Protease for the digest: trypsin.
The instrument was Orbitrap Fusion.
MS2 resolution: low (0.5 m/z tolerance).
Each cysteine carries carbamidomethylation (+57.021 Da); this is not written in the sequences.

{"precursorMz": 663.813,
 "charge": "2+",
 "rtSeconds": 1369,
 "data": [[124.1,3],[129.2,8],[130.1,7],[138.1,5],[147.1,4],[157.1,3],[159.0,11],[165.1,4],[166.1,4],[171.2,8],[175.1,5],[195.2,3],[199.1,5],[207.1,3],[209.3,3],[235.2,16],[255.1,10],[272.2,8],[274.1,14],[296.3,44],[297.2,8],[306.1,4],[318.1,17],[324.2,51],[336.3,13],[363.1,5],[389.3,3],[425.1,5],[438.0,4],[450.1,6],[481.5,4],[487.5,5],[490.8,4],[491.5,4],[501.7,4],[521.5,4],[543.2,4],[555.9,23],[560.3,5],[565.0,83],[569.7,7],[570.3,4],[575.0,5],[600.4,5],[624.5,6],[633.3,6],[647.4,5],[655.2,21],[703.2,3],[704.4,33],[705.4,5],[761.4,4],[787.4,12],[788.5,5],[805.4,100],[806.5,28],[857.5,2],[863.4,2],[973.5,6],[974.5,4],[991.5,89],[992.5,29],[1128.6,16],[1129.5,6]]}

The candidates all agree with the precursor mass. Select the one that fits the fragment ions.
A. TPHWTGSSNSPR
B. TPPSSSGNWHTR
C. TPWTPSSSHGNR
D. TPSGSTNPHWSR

Pick A, TPHWTGSSNSPR.

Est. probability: 99%
Interpreted peaks: [(805.4, "y8"), (991.5, "y9"), (565.0, "y10^2"), (324.2, "y6^2"), (704.4, "y7"), (992.5, "y9 13C"), (806.5, "y8 13C"), (555.9, "y10-H2O^2"), (655.2, "precursor-H2O^2"), (318.1, "b3-H2O"), (1128.6, "y10"), (336.3, "b3"), (787.4, "y8-H2O"), (159.0, "Imm-W"), (255.1, "y2-NH3"), (272.2, "y2"), (171.2, "a2"), (1129.5, "y10 13C"), (973.5, "y9-H2O"), (560.3, "y5"), (199.1, "b2"), (705.4, "y7 13C"), (647.4, "y6"), (175.1, "y1"), (157.1, "y1-H2O")]